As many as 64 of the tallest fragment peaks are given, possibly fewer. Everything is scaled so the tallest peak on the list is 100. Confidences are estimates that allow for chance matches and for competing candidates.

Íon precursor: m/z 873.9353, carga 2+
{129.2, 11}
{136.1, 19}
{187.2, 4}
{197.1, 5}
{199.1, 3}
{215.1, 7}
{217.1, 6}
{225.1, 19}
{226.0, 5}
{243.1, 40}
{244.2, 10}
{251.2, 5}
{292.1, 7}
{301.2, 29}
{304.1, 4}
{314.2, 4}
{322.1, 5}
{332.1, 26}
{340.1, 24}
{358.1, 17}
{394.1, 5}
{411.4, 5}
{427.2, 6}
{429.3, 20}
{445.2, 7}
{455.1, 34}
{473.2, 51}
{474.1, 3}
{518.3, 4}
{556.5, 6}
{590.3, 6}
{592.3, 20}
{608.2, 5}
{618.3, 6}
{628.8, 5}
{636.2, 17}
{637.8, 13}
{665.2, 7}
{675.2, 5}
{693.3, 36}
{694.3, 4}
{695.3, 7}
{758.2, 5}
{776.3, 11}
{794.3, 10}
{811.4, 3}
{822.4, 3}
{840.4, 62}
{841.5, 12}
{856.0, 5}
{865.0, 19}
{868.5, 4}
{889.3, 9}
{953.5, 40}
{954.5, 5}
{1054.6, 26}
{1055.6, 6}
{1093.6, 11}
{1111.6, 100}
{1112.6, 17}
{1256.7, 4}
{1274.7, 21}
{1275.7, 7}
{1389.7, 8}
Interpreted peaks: y1-H2O (129.2), immonium Y (136.1), a2 (215.1), b2-H2O (225.1), b2 (243.1), y2 (244.2), y3 (301.2), b3-H2O (340.1), b3 (358.1), y4-H2O (411.4), y4 (429.3), a4 (445.2), b4-H2O (455.1), b4 (473.2), b4 13C (474.1), y10++ (556.5), y5 (592.3), a5 (608.2), b5-H2O (618.3), b5 (636.2), y11++ (637.8), a6 (665.2), b6-H2O (675.2), y6 or b6 (693.3), y12++ (695.3), b7-H2O (776.3), b7 (794.3), y7-H2O (822.4), y7 (840.4), y7 13C (841.5), parent-H2O++ (865.0), b8-H2O (889.3), y8 (953.5), y8 13C (954.5), y9 (1054.6), y9 13C (1055.6), y10-H2O (1093.6), y10 (1111.6), y10 13C (1112.6), y11-H2O (1256.7), y11 (1274.7), y11 13C (1275.7), y12 (1389.7)
Sequences that fit:
#1 [Formyl]-LTDDYGTIFTYKGPK: 80%
#2 LT[Formyl]DDYGTIFTYKGPK: 5%
The doubt is over which residue is modified.
Neutral mass: 1745.856 Da

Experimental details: The specimen is from Sus scrofa domesticus. Sample details: strain: Duroc; material: seminal plasma extracellular vesicles; method: nano-LC C18, Orbitrap Fusion Lumos, positive mode, data-dependent acquisition. Proteins were subjected to digestion with trypsin. Fragmentation | HCD. Fragments were measured at unit resolution, so match them within 0.5 m/z.